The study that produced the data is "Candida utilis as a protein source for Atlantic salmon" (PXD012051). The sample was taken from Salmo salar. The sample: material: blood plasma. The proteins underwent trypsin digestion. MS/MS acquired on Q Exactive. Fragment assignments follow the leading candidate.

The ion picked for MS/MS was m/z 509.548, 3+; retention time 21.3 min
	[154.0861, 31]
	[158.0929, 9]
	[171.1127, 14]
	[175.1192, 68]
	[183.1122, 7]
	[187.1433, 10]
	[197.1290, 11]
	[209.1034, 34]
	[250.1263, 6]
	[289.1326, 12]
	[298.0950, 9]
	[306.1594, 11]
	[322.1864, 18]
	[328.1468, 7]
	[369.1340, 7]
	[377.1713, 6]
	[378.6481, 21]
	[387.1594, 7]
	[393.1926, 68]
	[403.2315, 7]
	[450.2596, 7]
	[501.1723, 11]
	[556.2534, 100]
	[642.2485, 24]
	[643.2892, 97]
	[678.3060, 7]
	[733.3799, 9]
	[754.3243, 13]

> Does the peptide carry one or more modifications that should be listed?
Yes. Modification list: carbamidomethylation on C4 and carbamidomethylation on C5.

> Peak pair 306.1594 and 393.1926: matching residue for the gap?
It works out to 87.0332, which fits serine (S) (residue mass 87.0320).

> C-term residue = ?
It is arginine (R).

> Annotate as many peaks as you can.
- y1-NH3, 158.09
- y1, 175.12
- int. AH, 209.10
- y2-NH3, 289.13
- int. HC(cam), 298.10
- y2, 306.16
- b3, 322.19
- int. AHC(cam), 369.13
- y6-H2O^2, 377.17
- b6^2, 378.65
- y3, 393.19
- y4, 556.25
- b5, 642.25
- y5, 643.29
- y6-NH3, 754.32

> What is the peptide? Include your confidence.
IAHC(cam)C(cam)NQSYSMR, probability 99%

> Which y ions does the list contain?
y1, y2, y3, y4 and y5.

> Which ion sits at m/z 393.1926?
m/z 393.1926 is y3: the last 3 residues (SMR), charge 1+.

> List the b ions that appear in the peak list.
b3, b5 and b6.

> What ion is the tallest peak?
That peak, m/z 556.2534, is y4: the last 4 residues (YSMR), charge 1+.